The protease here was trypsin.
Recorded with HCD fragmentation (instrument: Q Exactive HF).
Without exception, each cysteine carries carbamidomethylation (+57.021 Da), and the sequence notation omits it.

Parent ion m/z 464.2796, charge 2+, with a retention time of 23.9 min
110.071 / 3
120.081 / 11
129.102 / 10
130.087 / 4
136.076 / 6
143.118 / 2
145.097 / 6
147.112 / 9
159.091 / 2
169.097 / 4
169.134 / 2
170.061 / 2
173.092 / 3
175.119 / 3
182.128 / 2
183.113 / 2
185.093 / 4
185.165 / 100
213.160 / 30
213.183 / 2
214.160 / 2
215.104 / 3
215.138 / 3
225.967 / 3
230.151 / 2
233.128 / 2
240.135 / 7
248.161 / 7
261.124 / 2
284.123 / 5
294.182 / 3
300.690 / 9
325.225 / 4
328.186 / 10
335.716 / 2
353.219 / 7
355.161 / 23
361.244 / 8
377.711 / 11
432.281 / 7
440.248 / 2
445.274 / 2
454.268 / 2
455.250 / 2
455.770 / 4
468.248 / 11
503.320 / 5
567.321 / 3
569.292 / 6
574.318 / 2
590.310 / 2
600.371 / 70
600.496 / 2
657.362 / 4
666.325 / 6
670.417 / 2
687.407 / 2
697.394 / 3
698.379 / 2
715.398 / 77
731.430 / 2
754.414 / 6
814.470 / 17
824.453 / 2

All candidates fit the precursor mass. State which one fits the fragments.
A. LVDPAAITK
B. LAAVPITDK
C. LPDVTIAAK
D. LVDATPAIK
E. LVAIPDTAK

The answer is A, LVDPAAITK. Matching the b and y ions to the spectrum gives 12 for A, 2 for B, 3 for C, 7 for D and 4 for E.

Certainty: secure, 99%
Matched peaks: 147.112 (y1), 248.161 (y2), 361.244 (y3), 432.281 (y4), 503.320 (y5), 600.371 (y6), 300.690 (y6++), 715.398 (y7), 814.470 (y8), 213.160 (b2), 328.186 (b3), 567.321 (b6), 129.102 (y1-H2O), 130.087 (y1-NH3), 230.151 (y2-H2O), 697.394 (y7-H2O), 698.379 (y7-NH3), 185.165 (a2), 455.770 (parent-NH3++), 169.097 (int PA), 215.104 (int VD), 215.138 (int IT), 240.135 (int PAA), 284.123 (int DPA), 353.219 (int PAAI), 355.161 (int DPAA), 454.268 (int PAAIT), 214.160 (b2 iso1)